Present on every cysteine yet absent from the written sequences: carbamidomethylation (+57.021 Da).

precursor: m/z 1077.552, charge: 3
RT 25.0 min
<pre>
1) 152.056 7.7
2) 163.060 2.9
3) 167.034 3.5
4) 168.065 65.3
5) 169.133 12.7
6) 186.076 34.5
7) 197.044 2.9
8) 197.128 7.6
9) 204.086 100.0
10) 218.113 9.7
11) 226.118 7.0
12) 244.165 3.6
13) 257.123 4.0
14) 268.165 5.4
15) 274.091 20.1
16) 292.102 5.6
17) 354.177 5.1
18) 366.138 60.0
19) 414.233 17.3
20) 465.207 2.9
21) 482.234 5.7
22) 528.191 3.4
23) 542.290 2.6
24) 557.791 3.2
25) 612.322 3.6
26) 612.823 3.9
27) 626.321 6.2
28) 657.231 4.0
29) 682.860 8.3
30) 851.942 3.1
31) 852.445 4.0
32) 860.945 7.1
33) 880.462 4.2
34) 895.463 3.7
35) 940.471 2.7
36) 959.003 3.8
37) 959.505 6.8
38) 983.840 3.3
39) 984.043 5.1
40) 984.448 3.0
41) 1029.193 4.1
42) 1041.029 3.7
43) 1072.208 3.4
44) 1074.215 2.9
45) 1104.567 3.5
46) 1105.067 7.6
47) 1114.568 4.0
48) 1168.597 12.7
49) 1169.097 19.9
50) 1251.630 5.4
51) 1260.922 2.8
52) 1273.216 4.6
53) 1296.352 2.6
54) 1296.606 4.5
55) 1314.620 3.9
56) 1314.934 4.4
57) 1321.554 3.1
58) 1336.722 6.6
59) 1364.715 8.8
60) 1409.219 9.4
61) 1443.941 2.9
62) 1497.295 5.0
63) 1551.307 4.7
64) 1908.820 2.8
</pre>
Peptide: RPLEQQQPHHIPTSAPVYQQPQQQPVAQ, 90%
Modifications: none
Molecular formula: C142H220N44O43
Intensity explained: 29%
Bonds covered: 11 of 27
Ion assignments: b20^2 13C 1169.097, y4 414.233, b20^2 1168.597, y2 218.113, b24^2 1409.219, b11 1364.715, b11^2 682.860, b19^2 13C 1105.067, b15^2 860.945, b8-18 959.505, a11 1336.722, b10^2 626.321, QQQP internal 482.234, b10 1251.630, APV internal 268.165, QQP internal 354.177, b7 880.462, b15-18^2 13C 852.445, b9 1114.568, b17^2 959.003, y8 895.463, b19^2 1104.567, b9^2 557.791, b15-18^2 851.942, y5 542.290

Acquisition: enzyme=trypsin. Fragmentation: HCD.